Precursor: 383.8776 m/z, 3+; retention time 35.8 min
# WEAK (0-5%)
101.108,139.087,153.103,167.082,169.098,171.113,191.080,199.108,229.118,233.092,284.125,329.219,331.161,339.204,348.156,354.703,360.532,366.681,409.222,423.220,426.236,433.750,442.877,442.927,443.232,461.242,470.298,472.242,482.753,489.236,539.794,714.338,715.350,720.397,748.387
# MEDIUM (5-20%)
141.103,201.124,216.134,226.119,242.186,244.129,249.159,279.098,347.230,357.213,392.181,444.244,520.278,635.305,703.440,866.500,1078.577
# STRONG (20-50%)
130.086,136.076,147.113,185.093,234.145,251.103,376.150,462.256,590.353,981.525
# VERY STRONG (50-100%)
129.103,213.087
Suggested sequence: APDYIKDISK
Confidence: very high
Precursor neutral mass: 1148.611 Da
Identified fragments: 101.11 is imm K, 129.10 is y1-H2O, 130.09 is y1-NH3, 136.08 is imm Y, 141.10 is a2, 147.11 is y1, 169.10 is b2, 185.09 is int. PD-CO, 201.12 is int. IS, 213.09 is int. PD, 216.13 is y2-H2O, 229.12 is int. DI, 234.15 is y2, 242.19 is int. IK, 244.13 is int. KD, 251.10 is int. DY-CO, 279.10 is int. DY, 284.13 is b3, 329.22 is y3-H2O, 347.23 is y3, 357.21 is int. IKD, 376.15 is int. PDY, 392.18 is int. DYI, 433.75 is y7²⁺, 444.24 is y4-H2O, 462.26 is y4, 470.30 is int. IKDI, 482.75 is y8-NH3²⁺, 489.24 is int. PDYI, 520.28 is int. DYIK, 539.79 is y9²⁺, 590.35 is y5, 703.44 is y6, 866.50 is y7, 981.53 is y8, 1078.58 is y9

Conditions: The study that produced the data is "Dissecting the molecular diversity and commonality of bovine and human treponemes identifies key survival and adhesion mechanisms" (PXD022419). Conditions of this sample: material: cell pellet. Proteolytic enzyme: trypsin. The instrument was Q Exactive.